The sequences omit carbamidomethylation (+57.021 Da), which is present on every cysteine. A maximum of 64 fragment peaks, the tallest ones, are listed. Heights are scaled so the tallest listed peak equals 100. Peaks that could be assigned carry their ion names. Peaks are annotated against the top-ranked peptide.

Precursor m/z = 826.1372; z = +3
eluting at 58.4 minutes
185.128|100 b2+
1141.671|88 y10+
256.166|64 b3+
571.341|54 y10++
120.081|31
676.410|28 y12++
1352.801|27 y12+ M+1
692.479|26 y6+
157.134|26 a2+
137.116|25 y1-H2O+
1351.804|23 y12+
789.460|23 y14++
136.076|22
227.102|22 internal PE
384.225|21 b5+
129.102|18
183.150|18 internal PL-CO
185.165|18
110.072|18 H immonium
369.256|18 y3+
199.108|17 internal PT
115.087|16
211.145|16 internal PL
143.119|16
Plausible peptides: {"IAAAGLDVTSPEPLPTNHPLLTLK[Label:13C(6)15N(2)]": 0.90}
Modifications: a heavy SILAC label on K24
Chemical formula: C106[13C]6H186N26[15N]2O34
Calculated mass: 2475.3828 Da
Precursor error: +2.8 ppm
Cleavages seen: 8 of 23
Source protein: Glyoxylate reductase/hydroxypyruvate reductase (GRHPR, Q9UBQ7)
Residues: 263-286
Measured neutral mass: 2475.390 Da
Order not shown by the fragments: I1-A2, A4-G5, L6-S10, P11-E12, P13-L14, P15-H18, P19-L21, T22-K24

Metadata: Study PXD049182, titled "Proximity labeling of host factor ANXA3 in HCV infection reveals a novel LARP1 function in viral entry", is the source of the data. Sample conditions: organism: Homo sapiens; hepatitis C virus; strain: Huh7.5; material: cell lysate streptavidin pull-down; extract: biotinylated proteins, streptavidin enrichment, in-gel trypsin digest. Peptides were produced with trypsin as the protease. Setup: Q Exactive, HCD.